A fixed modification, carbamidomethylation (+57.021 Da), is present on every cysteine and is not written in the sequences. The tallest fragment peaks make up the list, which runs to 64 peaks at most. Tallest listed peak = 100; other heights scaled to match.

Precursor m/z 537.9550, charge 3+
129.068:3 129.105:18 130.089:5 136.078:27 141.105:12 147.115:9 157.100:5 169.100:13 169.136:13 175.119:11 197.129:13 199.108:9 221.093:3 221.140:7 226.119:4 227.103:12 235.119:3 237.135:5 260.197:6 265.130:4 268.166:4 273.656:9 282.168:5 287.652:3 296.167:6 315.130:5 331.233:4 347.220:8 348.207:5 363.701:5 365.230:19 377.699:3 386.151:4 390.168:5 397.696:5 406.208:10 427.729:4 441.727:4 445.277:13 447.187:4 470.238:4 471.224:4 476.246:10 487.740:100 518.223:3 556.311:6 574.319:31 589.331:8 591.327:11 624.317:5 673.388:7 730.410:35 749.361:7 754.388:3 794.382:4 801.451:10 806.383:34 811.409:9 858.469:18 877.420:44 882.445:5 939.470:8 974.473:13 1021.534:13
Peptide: KVHPEYGAGVENALK
Estimated confidence: firm, 99%
Competing matches: none
Modifications: none
Theoretical neutral mass: 1610.8417 Da
Error: +0.9 ppm
Explained intensity: 53%
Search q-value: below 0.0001
Source protein: Catalase (GPY51_13850, A0A6L9JQA5)
Position in protein: 462-476
Observed mass: 1610.843 Da
Order not fixed by the main ion series: K1-H3, P4-E5
Fragment matches: {"y7+": 730.410, "y5+": 574.319, "Y immonium": 136.078, "b3+": 365.230, "y9+": 858.469, "y1-H2O+": 129.105, "y10+": 1021.534, "y4+": 445.277, "int PE": 227.103, "b5+": 591.327, "y8+": 801.451, "b7++": 406.208, "y1+": 147.115, "int PE-CO": 199.108, "b7+": 811.409, "b9+": 939.470, "b3-H2O+": 347.220, "y6+": 673.388, "b5++": 296.167, "y2+": 260.197, "y5-H2O+": 556.311, "b3-NH3+": 348.207, "int ENA": 315.130, "y1-NH3+": 130.089, "y12++": 624.317, "int VH": 237.135, "int PEY": 390.168, "b7-NH3++": 397.696, "b8+": 882.445, "int GV": 157.100, "b8++": 441.727, "b9++": 470.238, "y3+": 331.233, "b7-NH3+": 794.382, "int PEYG": 447.187, "int YG": 221.093, "int HP": 235.119, "b5-NH3++": 287.652, "int PEYGA": 518.223, "b6++": 377.699, "b6+": 754.388, "int GA": 129.068}
Probably co-isolated: VPAGCLSVDR (2+, m/z 537.28): y1+ 175.119, b2+ 197.129, b3+ 268.166, y4+ 476.246, y5+ 589.331, y6+ 749.361, y7+ 806.383, y8+ 877.420, y9+ 974.473

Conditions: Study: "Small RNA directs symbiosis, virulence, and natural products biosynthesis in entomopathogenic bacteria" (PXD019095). Sample source (organism): Photorhabdus laumondii. The protease used was trypsin. Measurements were performed with Q Exactive as the instrument.